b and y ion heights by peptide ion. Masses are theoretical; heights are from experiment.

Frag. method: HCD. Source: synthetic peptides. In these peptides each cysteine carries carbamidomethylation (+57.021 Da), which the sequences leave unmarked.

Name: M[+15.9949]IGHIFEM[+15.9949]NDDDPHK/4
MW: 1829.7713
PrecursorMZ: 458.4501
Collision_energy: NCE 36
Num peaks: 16
147.11 29 y1
191.12 40 y3++
248.63 6 y4++
261.13 4 b2
284.17 37 y2
318.15 16 b3
381.22 100 y3
422.70 5 b7++
455.21 9 b4
496.25 10 y4
568.29 5 b5
611.28 17 y5
715.36 9 b6
726.31 10 y6
840.35 4 y7
844.40 5 b7

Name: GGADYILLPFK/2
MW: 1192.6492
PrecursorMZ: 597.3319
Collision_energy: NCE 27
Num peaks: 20
115.05 4 b2
147.11 7 y1
186.09 15 b3
294.18 6 y2
301.11 25 b4
365.75 1 y6++
391.23 100 y3
447.28 2 y7++
464.18 20 b5
504.32 43 y4
577.26 15 b6
617.40 54 y5
690.35 15 b7
730.49 52 y6
803.43 7 b8
893.55 35 y7
900.48 1 b9
1008.58 26 y8
1047.55 1 b10
1079.61 2 y9

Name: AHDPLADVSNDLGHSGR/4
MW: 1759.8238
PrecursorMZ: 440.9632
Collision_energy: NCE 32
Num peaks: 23
175.12 14 y1
209.10 27 b2
228.62 15 y4++
232.14 9 y2
257.13 5 y5++
313.67 11 y6++
319.17 35 y3
324.13 69 b3
371.19 21 y7++
421.18 35 b4
428.21 18 y8++
456.23 28 y4
471.72 93 y9++
513.25 100 y5
521.26 11 y10++
534.27 51 b5
578.77 11 y11++
605.30 13 b6
626.34 44 y6
720.33 38 b7
741.36 35 y7
855.41 16 y8
942.44 30 y9

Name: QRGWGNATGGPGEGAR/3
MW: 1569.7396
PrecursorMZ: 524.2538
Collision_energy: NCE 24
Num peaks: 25
293.65 50 y6++
303.18 8 y3
322.16 24 y7++
350.17 13 b6++
350.67 13 y8++
385.69 22 b7++
401.20 18 y9++
436.21 24 b8++
436.71 17 y10++
464.72 6 b9++
489.24 15 y5
493.23 25 b10++
493.74 9 y11++
528.27 7 b4
585.29 7 b5
586.29 45 y6
643.32 32 y7
699.33 22 b6
700.34 100 y8
770.37 31 b7
801.38 27 y9
871.42 12 b8
872.42 7 y10
928.44 6 b9
985.46 12 b10

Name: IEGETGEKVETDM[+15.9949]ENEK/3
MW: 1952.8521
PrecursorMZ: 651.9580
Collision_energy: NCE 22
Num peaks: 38
147.11 1 y1
243.13 34 b2
276.16 1 y2
300.16 2 b3
390.20 1 y3
391.16 1 y6++
422.71 1 b8++
429.20 4 b4
441.68 1 y7++
472.24 1 b9++
506.20 1 y8++
519.24 1 y4
530.25 1 b5
536.76 2 b10++
555.73 1 y9++
587.29 1 b11++
619.78 1 y10++
644.80 1 b12++
666.28 2 y5
684.30 1 y11++
712.81 8 y12++
716.31 1 b7
718.32 1 b13++
763.34 15 y13++
781.30 1 y6
782.84 1 b14++
827.86 3 y14++
844.40 1 b8
856.37 100 y15++
882.35 3 y7
904.38 1 b16++
920.89 24 y16++
943.47 1 b9
1011.39 2 y8
1072.52 1 b10
1110.46 1 y9
1173.56 1 b11
1238.56 1 y10

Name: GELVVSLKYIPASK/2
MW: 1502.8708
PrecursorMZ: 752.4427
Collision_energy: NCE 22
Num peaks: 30
147.11 8 y1
187.07 6 b2
234.14 17 y2
300.16 39 b3
305.18 4 y3
399.22 42 b4
402.23 100 y4
498.29 18 b5
503.80 4 y9++
515.32 10 y5
553.33 24 y10++
585.32 9 b6
602.87 22 y11++
635.87 1 b12++
659.41 30 y12++
678.38 26 y6
679.39 9 b13++
698.41 11 b7
723.93 1 y13++
806.48 26 y7
826.50 5 b8
919.56 12 y8
989.57 15 b9
1006.59 47 y9
1102.65 55 b10
1105.66 37 y10
1199.70 1 b11
1204.73 6 y11
1270.74 7 b12
1357.77 4 b13

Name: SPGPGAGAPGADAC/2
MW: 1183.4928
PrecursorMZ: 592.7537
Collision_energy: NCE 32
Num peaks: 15
179.05 100 y1
185.09 2 b2
242.11 1 b3
250.09 23 y2
365.11 2 y3
396.19 1 b5
467.22 5 b6
493.17 1 y5
524.25 4 b7
590.22 18 y6
595.28 32 b8
749.36 11 b10
820.39 4 b11
935.42 12 b12
1006.46 10 b13

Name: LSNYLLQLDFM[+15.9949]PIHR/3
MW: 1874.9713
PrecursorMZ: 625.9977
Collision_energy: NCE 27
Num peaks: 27
175.12 18 y1
201.12 40 b2
261.66 4 y4++
312.18 16 y2
315.17 24 b3
335.18 4 y5++
408.71 14 y6++
466.23 10 y7++
478.23 35 b4
522.31 89 y4
522.77 22 y8++
586.80 30 y9++
591.31 22 b5
643.34 85 y10++
669.35 27 y5
699.88 87 y11++
704.40 9 b6
781.41 52 y12++
816.42 39 y6
832.46 8 b7
838.43 93 y13++
881.95 100 y14++
931.45 57 y7
1044.53 50 y8
1060.57 5 b9
1172.59 29 y9
1285.67 14 y10

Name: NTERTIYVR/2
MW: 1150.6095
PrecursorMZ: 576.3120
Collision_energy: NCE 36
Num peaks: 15
175.12 100 y1
216.10 15 b2
274.19 10 y2
358.19 2 b6++
404.25 31 y6++
437.25 32 y3
468.77 3 y7++
501.24 8 b4
519.29 6 y8++
550.33 19 y4
602.29 11 b5
651.38 49 y5
715.37 31 b6
878.44 55 b7
977.51 26 b8

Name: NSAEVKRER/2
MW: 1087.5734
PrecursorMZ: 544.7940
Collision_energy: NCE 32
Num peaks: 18
175.12 100 y1
202.08 22 b2
273.12 11 b3
304.16 10 y2
344.22 23 y5++
402.16 9 b4
408.74 6 y6++
444.26 17 y7++
457.74 4 b8++
460.26 4 y3
487.77 19 y8++
501.23 5 b5
588.36 5 y4
687.43 7 y5
785.43 7 b7
816.47 9 y6
887.51 11 y7
914.47 33 b8

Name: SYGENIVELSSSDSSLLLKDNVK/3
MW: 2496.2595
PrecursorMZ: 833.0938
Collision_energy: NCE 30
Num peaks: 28
147.11 11 y1
251.10 26 b2
308.12 16 b3
360.22 9 y3
437.17 6 b4
475.25 16 y4
551.21 7 b5
558.83 6 y10++
603.35 26 y5
659.86 5 y12++
664.29 15 b6
703.38 10 y13++
716.43 18 y6
746.90 46 y14++
803.44 39 y15++
829.51 17 y7
867.96 44 y16++
917.49 100 y17++
942.60 8 y8
974.04 18 y18++
1029.63 10 y9
1031.06 20 y19++
1116.66 13 y10
1124.09 32 y21++
1231.69 8 y11
1318.72 14 y12
1405.75 15 y13
1492.79 20 y14

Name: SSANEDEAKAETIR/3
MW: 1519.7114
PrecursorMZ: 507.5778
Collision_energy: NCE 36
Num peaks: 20
175.07 26 b2
175.12 21 y1
246.11 1 b3
288.20 5 y2
359.22 9 y6++
389.25 24 y3
394.73 10 y7++
459.26 8 y8++
516.77 21 y9++
518.29 25 y4
581.29 19 y10++
589.33 100 y5
638.31 31 y11++
673.83 26 y12++
717.43 35 y6
788.46 40 y7
917.51 21 y8
1032.53 27 y9
1161.57 10 y10
1275.62 3 y11

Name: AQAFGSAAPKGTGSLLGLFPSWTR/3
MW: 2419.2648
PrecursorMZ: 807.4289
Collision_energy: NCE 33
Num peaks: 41
175.12 8 y1
200.10 92 b2
271.14 62 b3
276.17 4 y2
323.67 15 y5++
397.20 6 y6++
418.21 5 b4
462.25 4 y3
475.23 3 b5
549.28 9 y4
562.26 2 b6
633.30 4 b7
646.33 100 y5
667.37 1 y12++
672.85 2 b15++
704.34 7 b8
729.39 1 b16++
757.90 2 b17++
793.40 49 y6
810.45 3 y15++
858.98 24 y16++
894.49 7 y17++
906.48 15 y7
930.01 3 y18++
963.50 69 y8
973.53 3 y19++
1002.04 13 y20++
1075.57 13 y21++
1076.59 28 y9
1111.09 17 y22++
1189.67 3 y10
1231.61 3 b14
1276.70 2 y11
1333.73 4 y12
1344.69 4 b15
1434.77 3 y13
1457.77 1 b16
1491.80 8 y14
1514.80 1 b17
1619.89 1 y15
1716.94 7 y16